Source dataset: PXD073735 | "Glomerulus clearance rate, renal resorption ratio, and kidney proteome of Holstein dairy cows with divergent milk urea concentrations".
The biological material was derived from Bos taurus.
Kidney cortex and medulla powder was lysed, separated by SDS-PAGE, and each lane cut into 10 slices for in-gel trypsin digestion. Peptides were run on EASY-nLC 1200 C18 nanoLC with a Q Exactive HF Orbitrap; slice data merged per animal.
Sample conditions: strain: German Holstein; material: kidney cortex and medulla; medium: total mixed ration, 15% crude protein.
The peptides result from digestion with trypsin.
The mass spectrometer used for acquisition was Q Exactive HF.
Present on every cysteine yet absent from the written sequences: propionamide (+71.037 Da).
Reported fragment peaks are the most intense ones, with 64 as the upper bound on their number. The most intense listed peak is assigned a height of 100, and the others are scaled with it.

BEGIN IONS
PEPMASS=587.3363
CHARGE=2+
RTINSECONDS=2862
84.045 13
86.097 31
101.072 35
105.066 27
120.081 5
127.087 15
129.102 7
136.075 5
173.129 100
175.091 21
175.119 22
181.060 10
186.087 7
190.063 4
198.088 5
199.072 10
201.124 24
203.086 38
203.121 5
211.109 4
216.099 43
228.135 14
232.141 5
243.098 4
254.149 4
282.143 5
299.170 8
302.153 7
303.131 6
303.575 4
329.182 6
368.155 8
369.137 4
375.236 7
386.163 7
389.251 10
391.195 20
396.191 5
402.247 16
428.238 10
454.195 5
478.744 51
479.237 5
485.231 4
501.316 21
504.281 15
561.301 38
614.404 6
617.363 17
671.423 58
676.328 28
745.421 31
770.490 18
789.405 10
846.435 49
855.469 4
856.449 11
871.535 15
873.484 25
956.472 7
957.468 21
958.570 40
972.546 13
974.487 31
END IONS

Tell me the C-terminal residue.
Arginine (R)

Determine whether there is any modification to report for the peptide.
No, none to report.

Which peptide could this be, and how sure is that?
SQSTVGIVGLGR
P(correct): 90%

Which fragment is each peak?
y1+ 175.119, y2+ 232.141, y4+ 402.247, y5+ 501.316, y6+ 614.404, y7+ 671.423, y8+ 770.490, y9+ 871.535, y10+ 958.570, b2+ 216.099, b3+ 303.131, b2-H2O+ 198.088, b2-NH3+ 199.072, internal-GLG 228.135, Q-NH3 immonium 84.045, L/I immonium 86.097, Q immonium 101.072

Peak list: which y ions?
y1, y2, y4, y5, y6, y7, y8, y9 and y10.